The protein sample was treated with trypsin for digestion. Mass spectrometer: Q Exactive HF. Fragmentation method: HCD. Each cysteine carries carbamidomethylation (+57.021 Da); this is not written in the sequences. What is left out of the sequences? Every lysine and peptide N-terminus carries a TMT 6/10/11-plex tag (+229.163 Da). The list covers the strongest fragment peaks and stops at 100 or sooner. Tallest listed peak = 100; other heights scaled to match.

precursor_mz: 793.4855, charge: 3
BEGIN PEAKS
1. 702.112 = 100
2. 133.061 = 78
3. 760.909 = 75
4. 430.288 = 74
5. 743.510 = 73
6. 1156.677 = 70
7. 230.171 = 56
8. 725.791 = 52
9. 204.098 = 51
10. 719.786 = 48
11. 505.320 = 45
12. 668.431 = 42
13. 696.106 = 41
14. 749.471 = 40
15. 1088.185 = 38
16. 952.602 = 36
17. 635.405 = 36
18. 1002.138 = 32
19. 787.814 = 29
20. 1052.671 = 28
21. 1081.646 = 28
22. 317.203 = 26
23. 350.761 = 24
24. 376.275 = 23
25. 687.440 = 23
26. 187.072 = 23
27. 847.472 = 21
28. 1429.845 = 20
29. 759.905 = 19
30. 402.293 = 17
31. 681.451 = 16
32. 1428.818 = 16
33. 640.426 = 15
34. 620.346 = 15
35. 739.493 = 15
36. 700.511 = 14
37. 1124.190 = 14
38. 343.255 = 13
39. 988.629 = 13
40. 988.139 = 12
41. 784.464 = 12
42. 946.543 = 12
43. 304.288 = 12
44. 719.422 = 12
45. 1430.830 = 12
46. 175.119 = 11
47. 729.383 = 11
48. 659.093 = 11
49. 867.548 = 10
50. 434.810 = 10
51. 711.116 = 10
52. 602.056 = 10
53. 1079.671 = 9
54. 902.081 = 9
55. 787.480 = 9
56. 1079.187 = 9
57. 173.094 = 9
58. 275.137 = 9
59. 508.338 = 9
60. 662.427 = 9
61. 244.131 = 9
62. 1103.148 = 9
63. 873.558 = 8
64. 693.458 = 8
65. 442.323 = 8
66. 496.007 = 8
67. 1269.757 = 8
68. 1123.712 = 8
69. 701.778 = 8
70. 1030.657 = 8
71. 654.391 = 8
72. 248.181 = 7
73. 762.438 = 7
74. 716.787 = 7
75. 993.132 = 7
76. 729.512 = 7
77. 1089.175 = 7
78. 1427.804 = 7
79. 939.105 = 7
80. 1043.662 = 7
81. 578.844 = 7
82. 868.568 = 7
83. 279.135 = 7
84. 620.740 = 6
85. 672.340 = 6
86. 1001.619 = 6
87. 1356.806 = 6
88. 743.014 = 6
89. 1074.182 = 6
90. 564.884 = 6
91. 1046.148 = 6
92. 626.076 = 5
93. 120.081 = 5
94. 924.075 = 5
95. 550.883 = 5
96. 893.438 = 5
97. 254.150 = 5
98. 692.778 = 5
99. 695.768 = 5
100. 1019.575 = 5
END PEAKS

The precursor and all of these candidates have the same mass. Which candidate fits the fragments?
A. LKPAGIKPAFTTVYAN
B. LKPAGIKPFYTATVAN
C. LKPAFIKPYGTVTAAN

Answer: C
The counts of b and y ions that match are 8 for A, 11 for B and 18 for C.

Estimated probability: 99%
What each peak is:
133.061 → y1 +N
204.098 → y2 +A
275.137 → y3 +A
893.438 → y9
343.255 → b1 +L
700.511 → b2 +K
350.761 → b2++
434.810 → b4++ +PA
508.338 → b5++ +F
564.884 → b6++ +I
743.510 → b7++ +K
873.558 → b9++ +PY
902.081 → b10++ +G
952.602 → b11++ +T
1002.138 → b12++ +V
1052.671 → b13++ +T
1088.185 → b14++ +A
1123.712 → b15++ +A
187.072 → y2-NH3
993.132 → b12-H2O++
1043.662 → b13-H2O++
1079.187 → b14-H2O++
1079.671 → b14-NH3++
787.480 → parent-H2O+++
787.814 → parent-NH3+++
244.131 → int(TAA)
120.081 → immonium F
230.171 → tag ion